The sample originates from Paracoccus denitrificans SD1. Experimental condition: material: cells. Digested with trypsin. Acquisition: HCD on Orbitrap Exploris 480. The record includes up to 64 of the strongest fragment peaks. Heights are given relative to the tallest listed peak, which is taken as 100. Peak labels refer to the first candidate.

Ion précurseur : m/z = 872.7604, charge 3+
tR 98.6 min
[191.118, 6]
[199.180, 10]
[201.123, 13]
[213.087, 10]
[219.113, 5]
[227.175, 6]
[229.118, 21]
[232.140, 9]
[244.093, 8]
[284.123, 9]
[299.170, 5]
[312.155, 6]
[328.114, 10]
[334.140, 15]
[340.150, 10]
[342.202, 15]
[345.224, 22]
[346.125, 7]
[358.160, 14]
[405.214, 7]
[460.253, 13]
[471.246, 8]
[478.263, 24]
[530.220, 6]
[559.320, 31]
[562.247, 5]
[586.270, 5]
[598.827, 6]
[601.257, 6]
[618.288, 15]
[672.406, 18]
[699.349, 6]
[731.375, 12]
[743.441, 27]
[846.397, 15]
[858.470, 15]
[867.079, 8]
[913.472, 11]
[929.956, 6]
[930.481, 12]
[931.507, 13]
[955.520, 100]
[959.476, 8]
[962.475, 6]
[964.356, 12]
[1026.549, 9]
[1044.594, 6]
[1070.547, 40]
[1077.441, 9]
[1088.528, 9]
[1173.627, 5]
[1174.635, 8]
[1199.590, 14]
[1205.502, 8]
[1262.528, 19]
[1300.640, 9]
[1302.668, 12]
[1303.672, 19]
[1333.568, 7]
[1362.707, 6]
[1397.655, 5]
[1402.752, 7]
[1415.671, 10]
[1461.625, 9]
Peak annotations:
  345.22 y3
  460.25 y4
  559.32 y5
  672.41 y6
  743.44 y7
  858.47 y8
  955.52 y9
  478.26 y9(2+)
  1070.55 y10
  1199.59 y11
  1300.64 y12
  1415.67 y13
  219.11 b2
  334.14 b3
  618.29 b6
  731.38 b7
  846.40 b8
  959.48 b9
  1088.53 b10
  1397.66 y13-18
  530.22 b5-17
  601.26 b6-17
  191.12 a2
  867.08 precursor-17(3+)
  201.12 internal ID-28
  213.09 internal DP
  229.12 internal ID
  284.12 internal PDA
  299.17 internal NAI
  328.11 internal DPD
  340.15 internal DIE-18
  342.20 internal IDI
  346.13 internal DTE
  358.16 internal DIE
  471.25 internal IDIE
Likeliest peptide: FADVNAIDIELDTEDPDAIVDAVR
Assignment confidence: 99%
Calculated monoisotopic mass: 2615.2603 Da; Mass error: -0.3 ppm; Explained intensity: 69%; Bond coverage: 18 of 23; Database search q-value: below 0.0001; Taxon: Paracoccus denitrificans; Observed mass: 2615.259 Da; Stretches of unproven order: F1-A2, V4-A6, A22-R24